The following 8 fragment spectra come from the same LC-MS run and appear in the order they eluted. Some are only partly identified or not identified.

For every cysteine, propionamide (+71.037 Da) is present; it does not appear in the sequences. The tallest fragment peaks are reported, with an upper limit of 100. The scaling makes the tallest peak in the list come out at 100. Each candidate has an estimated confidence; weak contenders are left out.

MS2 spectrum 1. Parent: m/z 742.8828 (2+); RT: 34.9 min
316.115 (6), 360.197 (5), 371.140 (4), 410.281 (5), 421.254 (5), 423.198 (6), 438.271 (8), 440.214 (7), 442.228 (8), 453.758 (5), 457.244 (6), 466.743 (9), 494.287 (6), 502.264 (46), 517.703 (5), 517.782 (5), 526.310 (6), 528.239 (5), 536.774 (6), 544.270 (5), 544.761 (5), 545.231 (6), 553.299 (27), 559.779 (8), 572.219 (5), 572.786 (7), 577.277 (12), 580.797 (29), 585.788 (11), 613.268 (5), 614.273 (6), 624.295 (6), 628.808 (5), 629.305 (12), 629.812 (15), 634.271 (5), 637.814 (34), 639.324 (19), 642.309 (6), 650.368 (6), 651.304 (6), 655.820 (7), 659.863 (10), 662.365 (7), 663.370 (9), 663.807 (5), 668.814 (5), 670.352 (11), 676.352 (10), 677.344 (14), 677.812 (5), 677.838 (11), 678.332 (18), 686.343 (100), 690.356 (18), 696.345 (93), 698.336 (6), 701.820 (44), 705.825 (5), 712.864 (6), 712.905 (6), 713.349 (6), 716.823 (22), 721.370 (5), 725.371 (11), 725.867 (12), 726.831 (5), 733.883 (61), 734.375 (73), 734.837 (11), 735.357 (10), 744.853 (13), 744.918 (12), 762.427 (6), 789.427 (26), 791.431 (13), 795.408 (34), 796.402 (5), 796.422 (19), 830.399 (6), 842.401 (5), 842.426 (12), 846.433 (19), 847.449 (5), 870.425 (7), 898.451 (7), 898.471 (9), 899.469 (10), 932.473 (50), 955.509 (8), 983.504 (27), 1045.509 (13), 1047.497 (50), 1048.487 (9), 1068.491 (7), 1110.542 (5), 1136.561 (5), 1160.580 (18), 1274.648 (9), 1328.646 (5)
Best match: LPNLDHVGHPTER (high)
Mods: none
Calculated monoisotopic mass: 1483.7532 Da
Error: -1.4 ppm
Protein's organism: Homo sapiens
Observed mass: 1483.751 Da
Interpreted peaks: y12²⁺ = 686.343, y6 = 696.345, precursor-NH3²⁺ = 734.375, precursor-H2O²⁺ = 733.883, y8 = 932.473, y9 = 1047.497, y4 = 502.264, y7 = 795.408, y11²⁺ = 637.814, y10²⁺ = 580.797, b9 = 983.504, b5 = 553.299, b7 = 789.427, y5 = 639.324, b8 = 846.433, y6-H2O = 678.332, y10 = 1160.580, b6 = 690.356, y11-NH3²⁺ M+1 = 629.812, y12-H2O²⁺ = 677.344, y11-NH3²⁺ = 629.305, internal PNLDH = 577.277, y12-NH3²⁺ = 677.838, y8²⁺ = 466.743, y11 = 1274.648, a9 = 955.509, b4 = 438.271, internal PNLD = 440.214, a6 = 662.365, b12²⁺ = 655.820, y11-H2O²⁺ = 628.808

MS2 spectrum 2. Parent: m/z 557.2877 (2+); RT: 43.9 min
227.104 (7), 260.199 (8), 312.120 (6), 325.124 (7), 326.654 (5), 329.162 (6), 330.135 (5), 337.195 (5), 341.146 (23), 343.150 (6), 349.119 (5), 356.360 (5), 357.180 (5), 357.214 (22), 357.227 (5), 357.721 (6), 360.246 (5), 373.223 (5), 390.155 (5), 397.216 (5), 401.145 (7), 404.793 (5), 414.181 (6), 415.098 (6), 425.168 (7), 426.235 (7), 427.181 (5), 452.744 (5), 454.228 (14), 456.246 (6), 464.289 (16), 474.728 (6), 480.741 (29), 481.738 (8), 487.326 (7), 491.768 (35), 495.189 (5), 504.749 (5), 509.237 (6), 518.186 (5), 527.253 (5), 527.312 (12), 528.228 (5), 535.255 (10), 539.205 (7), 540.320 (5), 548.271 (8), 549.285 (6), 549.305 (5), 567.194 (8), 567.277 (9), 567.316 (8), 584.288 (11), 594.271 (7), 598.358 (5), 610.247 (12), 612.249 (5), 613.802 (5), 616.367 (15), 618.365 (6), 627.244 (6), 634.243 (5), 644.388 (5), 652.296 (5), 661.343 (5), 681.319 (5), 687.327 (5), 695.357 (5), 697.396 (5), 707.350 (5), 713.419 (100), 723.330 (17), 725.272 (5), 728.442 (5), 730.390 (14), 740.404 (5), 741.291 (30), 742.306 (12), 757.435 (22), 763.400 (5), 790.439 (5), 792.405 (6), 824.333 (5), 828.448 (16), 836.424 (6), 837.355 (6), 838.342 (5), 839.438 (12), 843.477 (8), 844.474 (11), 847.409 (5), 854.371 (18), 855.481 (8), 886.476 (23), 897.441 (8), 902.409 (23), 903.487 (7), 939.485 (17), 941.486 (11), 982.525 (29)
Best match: MAT(-h2o)DPENIIK (fairly high)
Mods: dehydration on T3
Calculated monoisotopic mass: 1112.5536 Da
Error: +6.5 ppm
Protein's organism: Homo sapiens
Observed mass: 1112.561 Da
Interpreted peaks: y6 = 713.419, y9²⁺ = 491.768, b7 = 741.291, y9 = 982.525, internal PEN = 341.146, y6²⁺ = 357.214, b8 = 854.371, y7 = 828.448, y5 = 616.367, internal PENI = 454.228, internal PENII = 567.316, precursor-H2O²⁺ = 548.271, y2 = 260.199, internal T(-h2o)DPE = 425.168, y4 = 487.326, b4 = 401.145, b8-NH3 = 837.355, y8²⁺ = 456.246, b6 = 627.244, y5-H2O = 598.358, internal ENI = 357.180

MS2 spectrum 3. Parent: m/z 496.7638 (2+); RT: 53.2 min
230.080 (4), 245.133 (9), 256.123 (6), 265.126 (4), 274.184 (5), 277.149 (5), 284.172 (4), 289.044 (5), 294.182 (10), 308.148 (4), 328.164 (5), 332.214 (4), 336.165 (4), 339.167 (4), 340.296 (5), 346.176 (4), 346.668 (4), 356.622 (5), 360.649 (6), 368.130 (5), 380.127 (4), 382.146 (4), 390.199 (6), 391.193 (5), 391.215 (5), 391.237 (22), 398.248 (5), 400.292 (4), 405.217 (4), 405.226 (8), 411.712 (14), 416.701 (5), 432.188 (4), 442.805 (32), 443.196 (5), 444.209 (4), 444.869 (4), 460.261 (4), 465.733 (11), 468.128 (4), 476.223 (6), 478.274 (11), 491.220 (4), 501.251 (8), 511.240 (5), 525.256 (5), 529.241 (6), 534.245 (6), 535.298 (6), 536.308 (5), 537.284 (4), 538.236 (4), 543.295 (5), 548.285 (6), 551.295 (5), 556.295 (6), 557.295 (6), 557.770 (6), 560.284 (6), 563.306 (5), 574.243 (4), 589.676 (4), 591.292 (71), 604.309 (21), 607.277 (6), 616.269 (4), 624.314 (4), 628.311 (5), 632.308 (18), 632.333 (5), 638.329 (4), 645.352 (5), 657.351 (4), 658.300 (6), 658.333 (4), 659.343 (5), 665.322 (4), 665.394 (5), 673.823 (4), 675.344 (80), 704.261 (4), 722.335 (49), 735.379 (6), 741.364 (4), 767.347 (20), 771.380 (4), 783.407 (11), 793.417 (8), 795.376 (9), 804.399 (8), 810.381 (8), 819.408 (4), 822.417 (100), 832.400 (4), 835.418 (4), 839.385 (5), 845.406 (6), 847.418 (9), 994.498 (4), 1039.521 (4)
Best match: GIFAS(-h2o)GSPFK (medium); alternatively GIFASGS(-h2o)PFK (very low)
Protein's organism: Homo sapiens
Observed mass: 991.513 Da
Interpreted peaks, assuming the first: y8 = 822.417, y7 = 675.344, y3 = 391.237, y6 = 604.309, y8²⁺ = 411.712, y4 = 478.274, y2 = 294.182, y8-H2O = 804.399, y5 = 535.298, y4-H2O = 460.261

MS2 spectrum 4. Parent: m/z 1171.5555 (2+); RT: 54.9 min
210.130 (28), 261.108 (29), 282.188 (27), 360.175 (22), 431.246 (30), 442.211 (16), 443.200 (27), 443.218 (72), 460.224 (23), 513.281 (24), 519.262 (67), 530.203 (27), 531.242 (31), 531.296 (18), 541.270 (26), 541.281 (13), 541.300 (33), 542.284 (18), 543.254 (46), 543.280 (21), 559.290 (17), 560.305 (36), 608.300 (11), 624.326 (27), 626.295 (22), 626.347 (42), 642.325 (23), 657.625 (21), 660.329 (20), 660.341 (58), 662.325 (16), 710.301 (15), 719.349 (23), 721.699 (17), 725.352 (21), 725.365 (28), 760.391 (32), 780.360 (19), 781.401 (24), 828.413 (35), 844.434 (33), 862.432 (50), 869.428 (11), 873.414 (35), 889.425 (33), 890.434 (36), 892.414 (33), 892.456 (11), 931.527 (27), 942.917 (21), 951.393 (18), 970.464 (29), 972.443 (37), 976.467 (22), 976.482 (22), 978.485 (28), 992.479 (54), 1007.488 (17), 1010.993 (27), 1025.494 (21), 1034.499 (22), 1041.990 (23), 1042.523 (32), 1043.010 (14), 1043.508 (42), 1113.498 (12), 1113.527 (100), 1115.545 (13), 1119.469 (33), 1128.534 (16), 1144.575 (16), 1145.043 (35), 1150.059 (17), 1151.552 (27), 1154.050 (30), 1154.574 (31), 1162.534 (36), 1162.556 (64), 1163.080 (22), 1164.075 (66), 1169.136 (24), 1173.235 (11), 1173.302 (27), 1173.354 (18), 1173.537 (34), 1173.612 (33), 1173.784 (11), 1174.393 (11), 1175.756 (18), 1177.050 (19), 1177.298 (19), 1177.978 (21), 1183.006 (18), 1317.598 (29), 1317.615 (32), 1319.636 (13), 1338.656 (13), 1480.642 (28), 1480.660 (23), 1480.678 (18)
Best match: MQVTVTTTYFGHSEQISQER (high)
Mods: none
Calculated monoisotopic mass: 2341.1009 Da
Error: -1.9 ppm
Protein's organism: Homo sapiens
Observed mass: 2341.096 Da
Interpreted peaks: y9 = 1113.527, precursor-H2O²⁺ = 1162.556, b6 = 660.341, y17²⁺ = 992.479, b8 = 862.432, y7 M+1 = 890.434, y7 = 889.425, y15²⁺ = 892.414, y6 = 760.391, y11 = 1317.615, b4-NH3 = 443.200, b6-H2O = 642.325, b4 = 460.224, y8 = 976.467, b9 = 1025.494, a5 = 531.296, y12 = 1480.678, b5 = 559.290, b9-H2O = 1007.488, b4-H2O = 442.211, b5-H2O = 541.281

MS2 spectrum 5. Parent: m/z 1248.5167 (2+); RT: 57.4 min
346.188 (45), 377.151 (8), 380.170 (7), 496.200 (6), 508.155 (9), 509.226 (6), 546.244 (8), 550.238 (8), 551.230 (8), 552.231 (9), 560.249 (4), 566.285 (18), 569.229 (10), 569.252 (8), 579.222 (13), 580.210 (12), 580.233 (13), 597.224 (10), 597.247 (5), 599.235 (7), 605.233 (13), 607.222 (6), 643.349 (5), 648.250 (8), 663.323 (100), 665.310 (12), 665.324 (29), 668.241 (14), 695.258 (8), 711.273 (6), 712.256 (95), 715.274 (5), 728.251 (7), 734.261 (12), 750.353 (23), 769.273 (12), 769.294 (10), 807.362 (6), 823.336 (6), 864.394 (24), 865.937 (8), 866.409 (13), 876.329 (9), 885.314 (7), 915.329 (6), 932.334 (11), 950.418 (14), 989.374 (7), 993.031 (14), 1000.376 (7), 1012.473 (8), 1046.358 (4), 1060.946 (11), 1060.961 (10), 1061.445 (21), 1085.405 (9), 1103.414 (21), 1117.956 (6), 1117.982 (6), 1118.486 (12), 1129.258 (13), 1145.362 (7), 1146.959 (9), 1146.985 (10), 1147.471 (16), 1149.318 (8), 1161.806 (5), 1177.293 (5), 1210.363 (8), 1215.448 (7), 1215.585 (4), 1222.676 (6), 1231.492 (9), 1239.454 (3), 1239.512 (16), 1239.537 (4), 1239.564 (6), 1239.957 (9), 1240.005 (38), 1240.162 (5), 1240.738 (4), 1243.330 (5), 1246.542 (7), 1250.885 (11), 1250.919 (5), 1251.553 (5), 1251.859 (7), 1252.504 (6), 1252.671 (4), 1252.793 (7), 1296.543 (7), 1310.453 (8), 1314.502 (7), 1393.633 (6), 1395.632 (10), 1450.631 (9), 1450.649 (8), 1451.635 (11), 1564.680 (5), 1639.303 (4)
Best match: GFGDGYN(deam)GYGGGPGGGNFGGSPGYGGGR (fairly high)
Mods: deamidation on N7
Calculated monoisotopic mass: 2495.0163 Da
Error: +1.0 ppm
Protein's organism: Homo sapiens
Observed mass: 2495.019 Da
Interpreted peaks: y7 = 663.323, b7 = 712.256, y4 = 346.188, precursor-NH3²⁺ = 1240.005, y10 = 864.394, y8 = 750.353, b12 = 1103.414, precursor-H2O²⁺ = 1239.512, y22²⁺ = 950.418, b6-H2O = 579.222, b8 = 769.273, b9 = 932.334, b6 = 597.224, b12-H2O = 1085.405, y17 = 1450.649, b4 = 377.151, b10 = 989.374, b15 = 1314.502, y25²⁺ = 1117.956, y16 = 1393.633, y9 = 807.362, b9-NH3 = 915.329, y19 = 1564.680, y14 = 1239.537, b14-H2O = 1239.454

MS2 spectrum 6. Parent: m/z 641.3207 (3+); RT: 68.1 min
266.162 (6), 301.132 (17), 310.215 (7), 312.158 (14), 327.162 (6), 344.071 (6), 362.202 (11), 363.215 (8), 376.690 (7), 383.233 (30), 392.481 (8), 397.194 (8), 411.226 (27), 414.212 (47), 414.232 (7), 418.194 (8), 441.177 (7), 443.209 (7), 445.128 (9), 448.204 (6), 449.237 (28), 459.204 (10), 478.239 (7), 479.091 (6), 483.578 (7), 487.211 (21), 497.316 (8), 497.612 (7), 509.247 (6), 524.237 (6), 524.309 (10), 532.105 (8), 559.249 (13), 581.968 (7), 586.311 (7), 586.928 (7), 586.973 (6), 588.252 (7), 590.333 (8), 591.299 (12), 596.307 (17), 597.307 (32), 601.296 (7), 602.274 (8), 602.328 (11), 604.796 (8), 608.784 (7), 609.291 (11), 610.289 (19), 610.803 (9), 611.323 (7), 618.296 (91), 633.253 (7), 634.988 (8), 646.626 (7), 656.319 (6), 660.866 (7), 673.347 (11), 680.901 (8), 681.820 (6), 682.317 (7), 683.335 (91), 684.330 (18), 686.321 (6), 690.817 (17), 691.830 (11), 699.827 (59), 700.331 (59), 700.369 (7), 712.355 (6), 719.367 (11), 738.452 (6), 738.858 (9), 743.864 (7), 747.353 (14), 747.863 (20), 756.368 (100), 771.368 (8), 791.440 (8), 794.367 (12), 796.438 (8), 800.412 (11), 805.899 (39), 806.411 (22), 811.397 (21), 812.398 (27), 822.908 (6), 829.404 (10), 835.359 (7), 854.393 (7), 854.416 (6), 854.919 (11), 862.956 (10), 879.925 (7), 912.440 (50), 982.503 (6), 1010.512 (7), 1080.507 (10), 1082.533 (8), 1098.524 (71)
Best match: (pyro)-ESLVLYHWTQSFSSQK (medium)
Observed mass: 1920.940 Da
Interpreted peaks: y12²⁺ = 756.368, y10²⁺ = 618.296, y6 = 683.335, y9 = 1098.524, y11²⁺ M+1 = 700.331, y11²⁺ = 699.827, y8 = 912.440, internal LYH = 414.212, y13²⁺ = 805.899, a4 = 383.233, y4 = 449.237, b4 = 411.226, b7-H2O = 806.411, y7 = 811.397, internal YHW = 487.211, y12-NH3²⁺ = 747.863, internal YH = 301.132, y5 = 596.307, y11-H2O²⁺ = 690.817, y12-H2O²⁺ = 747.353, b3 = 312.158, y7-NH3 = 794.367, y3 = 362.202, y10-H2O²⁺ = 609.291, y9-H2O = 1080.507, b5 = 524.309, y7-H2O²⁺ = 397.194, b15-NH3²⁺ = 879.925, b8 = 1010.512

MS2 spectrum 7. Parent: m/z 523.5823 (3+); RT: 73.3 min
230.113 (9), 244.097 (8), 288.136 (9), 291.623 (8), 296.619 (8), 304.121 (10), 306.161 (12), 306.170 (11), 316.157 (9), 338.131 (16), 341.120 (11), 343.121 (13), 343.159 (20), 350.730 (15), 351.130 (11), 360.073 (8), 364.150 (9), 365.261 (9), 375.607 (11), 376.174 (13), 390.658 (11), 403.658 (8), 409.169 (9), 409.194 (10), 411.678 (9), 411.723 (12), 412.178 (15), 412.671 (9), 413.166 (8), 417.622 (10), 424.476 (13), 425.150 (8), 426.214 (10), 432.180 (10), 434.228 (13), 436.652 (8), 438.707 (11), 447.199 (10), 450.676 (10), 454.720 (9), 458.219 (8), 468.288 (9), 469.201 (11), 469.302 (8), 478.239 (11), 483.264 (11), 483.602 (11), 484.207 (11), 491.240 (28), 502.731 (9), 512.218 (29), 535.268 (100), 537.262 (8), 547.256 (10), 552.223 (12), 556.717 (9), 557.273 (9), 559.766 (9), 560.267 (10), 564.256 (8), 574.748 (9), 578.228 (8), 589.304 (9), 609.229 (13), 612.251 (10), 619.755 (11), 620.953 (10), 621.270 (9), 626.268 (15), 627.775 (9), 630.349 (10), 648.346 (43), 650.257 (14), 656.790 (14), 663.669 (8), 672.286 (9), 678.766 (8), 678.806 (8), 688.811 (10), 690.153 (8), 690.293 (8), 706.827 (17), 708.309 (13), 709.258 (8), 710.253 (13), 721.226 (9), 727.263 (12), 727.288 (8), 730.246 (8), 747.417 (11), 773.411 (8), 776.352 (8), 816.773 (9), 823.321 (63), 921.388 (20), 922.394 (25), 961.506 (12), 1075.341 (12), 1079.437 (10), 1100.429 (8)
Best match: LVVENVDVLTQMR + an iron(III) ion in place of three protons (+52.911 Da) (site open) (fairly high)
Protein's organism: Homo sapiens
Observed mass: 1567.725 Da
Interpreted peaks: y4 = 535.268, y5 = 648.346, b8 = 921.388, y2 = 306.161, y8 = 961.506, y6 = 747.417, y5-H2O = 630.349, y11²⁺ = 678.806

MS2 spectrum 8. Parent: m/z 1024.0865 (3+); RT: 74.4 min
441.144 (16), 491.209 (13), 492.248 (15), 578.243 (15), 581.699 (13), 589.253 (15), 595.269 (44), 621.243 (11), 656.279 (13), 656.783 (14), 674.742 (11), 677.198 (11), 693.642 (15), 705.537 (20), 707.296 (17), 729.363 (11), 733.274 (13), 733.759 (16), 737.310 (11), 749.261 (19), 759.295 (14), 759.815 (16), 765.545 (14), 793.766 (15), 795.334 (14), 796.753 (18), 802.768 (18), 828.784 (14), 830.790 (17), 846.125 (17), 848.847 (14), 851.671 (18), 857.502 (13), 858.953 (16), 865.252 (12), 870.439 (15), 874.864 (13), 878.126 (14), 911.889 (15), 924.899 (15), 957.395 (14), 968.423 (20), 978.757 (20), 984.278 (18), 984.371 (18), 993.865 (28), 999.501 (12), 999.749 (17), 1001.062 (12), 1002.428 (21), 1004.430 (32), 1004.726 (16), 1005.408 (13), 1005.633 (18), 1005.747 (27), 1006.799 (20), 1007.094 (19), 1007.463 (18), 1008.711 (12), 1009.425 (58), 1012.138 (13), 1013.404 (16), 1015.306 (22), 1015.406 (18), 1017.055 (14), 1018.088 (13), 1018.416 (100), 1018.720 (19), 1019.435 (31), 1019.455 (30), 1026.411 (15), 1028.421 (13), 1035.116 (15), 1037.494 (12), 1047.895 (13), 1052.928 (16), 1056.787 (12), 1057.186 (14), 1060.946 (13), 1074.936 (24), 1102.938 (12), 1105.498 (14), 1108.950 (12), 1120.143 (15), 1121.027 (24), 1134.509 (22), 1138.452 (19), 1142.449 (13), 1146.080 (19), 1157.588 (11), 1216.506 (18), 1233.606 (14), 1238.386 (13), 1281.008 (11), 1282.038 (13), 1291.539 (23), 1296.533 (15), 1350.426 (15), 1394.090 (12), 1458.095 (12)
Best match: RQDLEDSLQAQQYFADANEAESWM(ox)R + an iron(III) ion in place of three protons (+52.911 Da) (site open) (very low)
Observed mass: 3069.238 Da
Interpreted peaks: precursor-NH3³⁺ = 1018.416, y4 = 595.269, b9 = 1138.452, y4-NH3 = 578.243, y6 = 795.334, precursor-H2O³⁺ = 1018.088, y3-NH3 = 491.209, b22²⁺ = 1282.038

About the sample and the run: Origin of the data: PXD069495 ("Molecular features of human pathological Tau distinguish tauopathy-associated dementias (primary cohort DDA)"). Sample from Homo sapiens. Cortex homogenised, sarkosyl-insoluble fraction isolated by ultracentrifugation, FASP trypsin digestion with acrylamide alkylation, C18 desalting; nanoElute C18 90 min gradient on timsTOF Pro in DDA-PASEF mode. Sample details: material: cerebral cortex; clinical group: chronic traumatic encephalopathy; extract: sarkosyl-insoluble fraction. Proteolytic enzyme: trypsin. Source instrument: timsTOF Pro.